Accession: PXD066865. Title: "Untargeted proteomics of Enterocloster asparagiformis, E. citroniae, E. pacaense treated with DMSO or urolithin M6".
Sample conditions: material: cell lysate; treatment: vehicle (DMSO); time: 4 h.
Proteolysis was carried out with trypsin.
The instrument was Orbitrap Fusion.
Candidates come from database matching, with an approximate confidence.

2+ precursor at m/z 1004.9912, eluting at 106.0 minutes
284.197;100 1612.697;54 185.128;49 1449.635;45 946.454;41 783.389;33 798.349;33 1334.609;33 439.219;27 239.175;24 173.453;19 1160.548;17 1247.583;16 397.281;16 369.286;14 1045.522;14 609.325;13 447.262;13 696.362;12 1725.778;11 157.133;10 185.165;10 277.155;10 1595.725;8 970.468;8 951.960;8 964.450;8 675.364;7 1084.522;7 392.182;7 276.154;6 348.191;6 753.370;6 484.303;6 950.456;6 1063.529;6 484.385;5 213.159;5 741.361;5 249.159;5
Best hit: IAVIYDSSDVYSSGIYEK
Confidence: secure, 99%
Elemental formula: C91H137N19O32 | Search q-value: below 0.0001 | Species: Enterocloster citroniae | Measured neutral mass: 2007.968 Da | Stretches of unproven order: I1-A2, G14-I15, E17-K18
Assignments: 276.154 [y2 +EK], 439.219 [y3 +Y], 609.325 [y5 +GI], 696.362 [y6 +S], 783.389 [y7 +S], 946.454 [y8 +Y], 1045.522 [y9 +V], 1160.548 [y10 +D], 1247.583 [y11 +S], 1334.609 [y12 +S], 1449.635 [y13 +D], 1612.697 [y14 +Y], 1725.778 [y15 +I], 185.128 [b2 +IA], 284.197 [b3 +V], 397.281 [b4 +I], 675.364 [b6 +YD], 964.450 [b9 +SSD], 1063.529 [b10 +V], 798.349 [y14-NH3^2], 157.133 [a2], 369.286 [a4], 185.165 [int(VI-CO)], 213.159 [int(VI)], 249.159 [int(IY-CO)], 277.155 [int(IY)], 392.182 [int(IYD)], 447.262 [int(AVIY)]